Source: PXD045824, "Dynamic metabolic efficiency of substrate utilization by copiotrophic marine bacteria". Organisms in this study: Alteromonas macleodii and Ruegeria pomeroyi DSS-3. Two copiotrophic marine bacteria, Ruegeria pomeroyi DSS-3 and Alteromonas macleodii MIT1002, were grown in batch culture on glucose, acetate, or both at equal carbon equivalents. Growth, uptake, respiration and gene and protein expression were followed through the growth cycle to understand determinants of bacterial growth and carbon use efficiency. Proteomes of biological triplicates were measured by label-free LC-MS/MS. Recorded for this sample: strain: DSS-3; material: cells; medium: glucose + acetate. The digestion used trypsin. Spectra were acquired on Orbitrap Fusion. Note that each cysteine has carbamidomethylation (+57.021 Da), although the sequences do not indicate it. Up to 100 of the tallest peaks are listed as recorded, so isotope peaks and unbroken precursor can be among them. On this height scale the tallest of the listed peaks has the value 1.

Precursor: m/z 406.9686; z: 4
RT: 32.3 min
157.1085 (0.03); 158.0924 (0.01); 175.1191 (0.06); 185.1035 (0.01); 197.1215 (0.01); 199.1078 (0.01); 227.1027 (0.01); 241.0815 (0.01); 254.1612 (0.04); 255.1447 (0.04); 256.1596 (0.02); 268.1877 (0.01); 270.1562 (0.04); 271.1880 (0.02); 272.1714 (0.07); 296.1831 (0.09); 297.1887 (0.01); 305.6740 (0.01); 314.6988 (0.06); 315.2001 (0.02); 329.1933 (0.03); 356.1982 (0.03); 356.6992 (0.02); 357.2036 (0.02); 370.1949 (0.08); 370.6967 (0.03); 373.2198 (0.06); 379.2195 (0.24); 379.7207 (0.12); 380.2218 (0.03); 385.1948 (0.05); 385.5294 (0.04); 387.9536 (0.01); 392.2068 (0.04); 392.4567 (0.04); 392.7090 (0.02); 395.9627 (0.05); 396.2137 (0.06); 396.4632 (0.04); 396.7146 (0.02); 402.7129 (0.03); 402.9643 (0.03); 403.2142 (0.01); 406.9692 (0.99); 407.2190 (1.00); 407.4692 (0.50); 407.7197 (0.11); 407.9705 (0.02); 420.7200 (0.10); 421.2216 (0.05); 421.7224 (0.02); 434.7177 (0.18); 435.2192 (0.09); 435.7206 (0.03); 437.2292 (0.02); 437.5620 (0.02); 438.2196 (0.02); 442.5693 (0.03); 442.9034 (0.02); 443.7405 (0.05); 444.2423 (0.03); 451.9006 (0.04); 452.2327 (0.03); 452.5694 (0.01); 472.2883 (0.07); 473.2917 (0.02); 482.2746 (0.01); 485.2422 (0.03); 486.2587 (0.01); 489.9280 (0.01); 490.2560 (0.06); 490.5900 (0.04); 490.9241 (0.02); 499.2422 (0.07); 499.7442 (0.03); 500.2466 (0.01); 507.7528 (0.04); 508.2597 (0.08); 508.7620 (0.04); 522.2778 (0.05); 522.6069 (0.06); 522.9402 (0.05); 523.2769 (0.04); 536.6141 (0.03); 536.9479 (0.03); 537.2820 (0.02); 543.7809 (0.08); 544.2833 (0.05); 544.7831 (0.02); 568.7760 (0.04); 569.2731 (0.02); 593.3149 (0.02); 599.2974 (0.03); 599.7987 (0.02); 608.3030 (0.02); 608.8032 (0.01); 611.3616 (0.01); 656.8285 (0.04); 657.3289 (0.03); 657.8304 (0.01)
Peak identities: y1 = 175.12 | y2 = 272.17 | y3 = 373.22 | y4 = 472.29 | y5(2+) = 314.70 | y6(2+) = 379.22 | y7(2+) = 443.74 | y8(2+) = 508.26 | y9(2+) = 543.78 | y10(2+) = 608.30 | y11(2+) = 656.83 | y11(3+) = 438.22 | y12(3+) = 490.26 | b2(2+) = 157.11 | b4(2+) = 270.16 | b5(2+) = 305.67 | b6(2+) = 370.19 | b7(2+) = 434.72 | b8(2+) = 499.24 | b9(3+) = 385.19 | b11(3+) = 451.90 | y1-NH3 = 158.09 | y2-H2O = 254.16 | y2-NH3 = 255.14 | y5-NH3 = 611.36 | y10-H2O(2+) = 599.30 | b2-NH3 = 296.18 | b3-NH3(2+) = 197.12 | b4-NH3 = 522.28 | b5-NH3 = 593.31 | b9-NH3(2+) = 568.78 | precursor-NH3(4+) = 402.71 | precursor(4+) = 406.97 | internal-TP = 199.11 | internal-PE = 227.10 | b2-NH3 13C = 297.19 | y5(2+) 13C = 315.20 | b6(2+) 13C = 370.70 | y6(2+) 13C = 379.72 | y6(2+) 13C2 = 380.22 | b9(3+) 13C = 385.53 | precursor-NH3(4+) 13C = 402.96 | precursor-NH3(4+) 13C2 = 403.21 | precursor(4+) 13C = 407.22 | precursor(4+) 13C2 = 407.47 | precursor(4+) 13C3 = 407.72 | b7(2+) 13C = 435.22 | b7(2+) 13C2 = 435.72 | y7(2+) 13C = 444.24 | b11(3+) 13C = 452.23 | b11(3+) 13C2 = 452.57 | y4 13C = 473.29 | y12(3+) 13C = 490.59 | y12(3+) 13C2 = 490.92 | b8(2+) 13C = 499.74 | b8(2+) 13C2 = 500.25 | y8(2+) 13C = 508.76 | b4-NH3 13C = 523.28 | y9(2+) 13C = 544.28 | y9(2+) 13C2 = 544.78 | b9-NH3(2+) 13C = 569.27 | y10-H2O(2+) 13C = 599.80 | y10(2+) 13C = 608.80 | y11(2+) 13C = 657.33 | y11(2+) 13C2 = 657.83
Best match: RRPEAEEERVTPR [0.99]
Chemical formula: C66H113N25O23; Calculated mass: 1623.8441 Da; Bond coverage: 12 of 12; Source protein: Carboxyl-terminal protease family protein (SPO3812, Q5LLV9); Location: 370-382; Protein's organism: Ruegeria pomeroyi; Order not fixed by the main ion series: none